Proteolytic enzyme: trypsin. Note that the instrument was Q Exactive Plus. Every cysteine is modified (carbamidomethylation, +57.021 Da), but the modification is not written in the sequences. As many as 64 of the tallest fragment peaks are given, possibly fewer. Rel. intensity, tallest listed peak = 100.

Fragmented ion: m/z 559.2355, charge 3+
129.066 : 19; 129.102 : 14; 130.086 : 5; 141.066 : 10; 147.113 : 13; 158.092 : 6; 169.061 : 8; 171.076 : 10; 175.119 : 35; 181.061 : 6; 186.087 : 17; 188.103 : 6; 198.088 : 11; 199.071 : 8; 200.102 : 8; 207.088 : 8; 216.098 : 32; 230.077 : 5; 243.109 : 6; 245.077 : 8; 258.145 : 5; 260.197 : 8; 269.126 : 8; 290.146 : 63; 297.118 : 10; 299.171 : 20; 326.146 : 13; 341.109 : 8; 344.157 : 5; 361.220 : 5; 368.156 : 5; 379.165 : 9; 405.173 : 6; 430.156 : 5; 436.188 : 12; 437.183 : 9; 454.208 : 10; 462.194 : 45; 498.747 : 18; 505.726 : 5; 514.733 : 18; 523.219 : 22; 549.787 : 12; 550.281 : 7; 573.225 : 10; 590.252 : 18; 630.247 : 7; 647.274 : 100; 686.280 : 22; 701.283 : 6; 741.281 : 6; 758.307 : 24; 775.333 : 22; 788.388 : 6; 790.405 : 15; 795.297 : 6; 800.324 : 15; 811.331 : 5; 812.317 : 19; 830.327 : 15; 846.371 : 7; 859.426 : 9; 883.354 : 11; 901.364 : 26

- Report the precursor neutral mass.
  1674.685 Da, i.e. (m/z − 1.00728) × 3.

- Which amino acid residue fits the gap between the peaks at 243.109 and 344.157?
  The gap amounts to 101.048; the matching residue is threonine (T) at residue mass 101.048.

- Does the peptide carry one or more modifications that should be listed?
  No, none.

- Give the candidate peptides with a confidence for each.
  GGAGTQGGDEAQGQGDDR
Estimated confidence: firm

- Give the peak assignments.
  175.12 -> y1; 290.15 -> y2; 405.17 -> y3; 462.19 -> y4; 590.25 -> y5; 647.27 -> y6; 775.33 -> y7; 846.37 -> y8; 186.09 -> b3; 243.11 -> b4; 344.16 -> b5; 701.28 -> b9; 830.33 -> b10; 901.36 -> b11; 573.23 -> y5-NH3; 630.25 -> y6-NH3; 758.31 -> y7-NH3; 379.17 -> y7-H2O^2+; 326.15 -> b5-H2O; 454.21 -> b6-H2O; 812.32 -> b10-H2O; 883.35 -> b11-H2O; 158.09 -> a3; 129.07 -> GA internal; 200.10 -> AQ internal; 230.08 -> GGD internal; 245.08 -> DE internal

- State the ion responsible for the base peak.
  The peak at m/z 647.274 is y6: the last 6 residues (GQGDDR), charge 1+.

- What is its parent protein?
  E3 ubiquitin-protein ligase TRIM56 (Trim56, Q80VI1), residues 383 to 400.

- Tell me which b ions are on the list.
  b3, b4, b5, b9, b10 and b11.